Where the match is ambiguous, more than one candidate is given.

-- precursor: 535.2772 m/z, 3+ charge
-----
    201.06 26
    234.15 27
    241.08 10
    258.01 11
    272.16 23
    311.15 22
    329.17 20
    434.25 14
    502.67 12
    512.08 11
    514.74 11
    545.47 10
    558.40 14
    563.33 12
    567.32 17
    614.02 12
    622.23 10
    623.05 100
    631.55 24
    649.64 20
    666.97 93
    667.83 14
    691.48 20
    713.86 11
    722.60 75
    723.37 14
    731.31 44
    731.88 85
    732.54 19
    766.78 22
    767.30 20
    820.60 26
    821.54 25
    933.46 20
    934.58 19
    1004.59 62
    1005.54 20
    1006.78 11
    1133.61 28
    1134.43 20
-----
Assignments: 234.15 y2, 434.25 y4, 563.33 y5, 691.48 y6, 820.60 y7, 933.46 y8, 1004.59 y9, 502.67 y9^2, 1133.61 y10, 567.32 y10^2, 631.55 y11^2, 666.97 y12^2, 731.31 y13^2, 766.78 y14^2, 272.16 b3, 558.40 y10-H2O^2, 722.60 y13-H2O^2, 1005.54 y9 M+1, 1134.43 y10 M+1
Top hit: AAEAQEALEKESLSK
P(correct): 99%
Competing matches: none close
Modifications: none
Monoisotopic mass: 1602.8101 Da
Precursor mass error: -0.2 ppm
Matched intensity: 54%
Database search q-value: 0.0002
Precursor neutral mass: 1602.810 Da

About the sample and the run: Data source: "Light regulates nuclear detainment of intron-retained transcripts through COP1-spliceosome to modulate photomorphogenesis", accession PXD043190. Organism of origin: Arabidopsis thaliana. The study asks how light and the E3 ligase COP1 control intron retention and nuclear detainment of intron-retained transcripts through the spliceosome during Arabidopsis seedling photomorphogenesis. For this proteomics part, tagged dominant cop1-6 suppressor proteins (DCS1–DCS6) were immunoprecipitated from overexpression lines, and co-purified proteins were identified to define the DCS interactomes and their links to the spliceosome. Conditions of this sample: genotype: DCS6 overexpression (YFP tag); treatment: immunoprecipitation bait DCS6 (YFP tag). Protein digestion was performed with trypsin. Measured on Orbitrap Fusion (HCD). Fragment masses are of low resolution, good to about 0.5 m/z.